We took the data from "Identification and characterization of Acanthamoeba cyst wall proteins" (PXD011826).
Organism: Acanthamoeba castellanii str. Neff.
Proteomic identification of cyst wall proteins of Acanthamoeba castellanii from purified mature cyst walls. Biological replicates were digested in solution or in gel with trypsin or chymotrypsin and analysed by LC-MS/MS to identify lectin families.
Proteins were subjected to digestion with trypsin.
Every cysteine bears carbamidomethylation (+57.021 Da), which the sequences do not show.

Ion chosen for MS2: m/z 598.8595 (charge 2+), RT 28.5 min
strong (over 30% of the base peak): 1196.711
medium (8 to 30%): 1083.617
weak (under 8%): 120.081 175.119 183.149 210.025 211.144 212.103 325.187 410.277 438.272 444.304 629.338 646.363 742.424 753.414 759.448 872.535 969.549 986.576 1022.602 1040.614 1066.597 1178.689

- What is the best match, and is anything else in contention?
  LPNLLSDIRR
Assignment confidence: very strong

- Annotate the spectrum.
  1196.711 is parent, 175.119 is y1, 986.576 is y8, 1066.597 is y9-NH3, 969.549 is y8-NH3, 325.187 is b3, 444.304 is y3, 1022.602 is b9, 759.448 is y6, 646.363 is y5, 438.272 is b4, 742.424 is y6-NH3, 629.338 is y5-NH3, 872.535 is y7, 183.149 is a2, 410.277 is a4, 212.103 is internal-PN, 753.414 is b7, 211.144 is b2

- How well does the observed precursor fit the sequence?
  Calculated m/z 598.8591 implies an error of +0.6 ppm.